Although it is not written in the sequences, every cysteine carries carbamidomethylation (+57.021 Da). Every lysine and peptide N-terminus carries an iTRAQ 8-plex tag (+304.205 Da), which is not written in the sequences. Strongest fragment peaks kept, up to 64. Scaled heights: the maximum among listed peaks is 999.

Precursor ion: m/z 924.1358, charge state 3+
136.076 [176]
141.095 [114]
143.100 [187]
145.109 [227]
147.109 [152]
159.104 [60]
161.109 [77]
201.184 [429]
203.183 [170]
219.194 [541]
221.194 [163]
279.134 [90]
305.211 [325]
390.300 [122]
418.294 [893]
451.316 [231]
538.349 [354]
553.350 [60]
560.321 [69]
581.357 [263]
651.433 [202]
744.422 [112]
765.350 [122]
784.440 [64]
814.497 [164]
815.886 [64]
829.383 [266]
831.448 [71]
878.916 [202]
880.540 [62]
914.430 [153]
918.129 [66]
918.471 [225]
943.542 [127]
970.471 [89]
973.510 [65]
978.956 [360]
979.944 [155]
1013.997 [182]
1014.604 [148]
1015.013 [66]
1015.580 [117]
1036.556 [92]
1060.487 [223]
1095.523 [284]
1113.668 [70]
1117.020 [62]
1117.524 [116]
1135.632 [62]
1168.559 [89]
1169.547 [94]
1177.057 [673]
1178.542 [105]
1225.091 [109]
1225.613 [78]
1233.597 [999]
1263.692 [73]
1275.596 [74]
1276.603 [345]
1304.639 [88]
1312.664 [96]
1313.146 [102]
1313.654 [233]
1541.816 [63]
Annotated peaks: no ion series assigned
What it could be: unknown

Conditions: Derived from Phaeodactylum tricornutum. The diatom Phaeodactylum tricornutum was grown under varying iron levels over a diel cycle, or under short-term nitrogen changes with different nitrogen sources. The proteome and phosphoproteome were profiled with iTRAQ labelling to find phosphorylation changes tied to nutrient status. Sample conditions: material: cells. Proteins were subjected to digestion with trypsin. The measurements were made on LTQ Orbitrap Velos.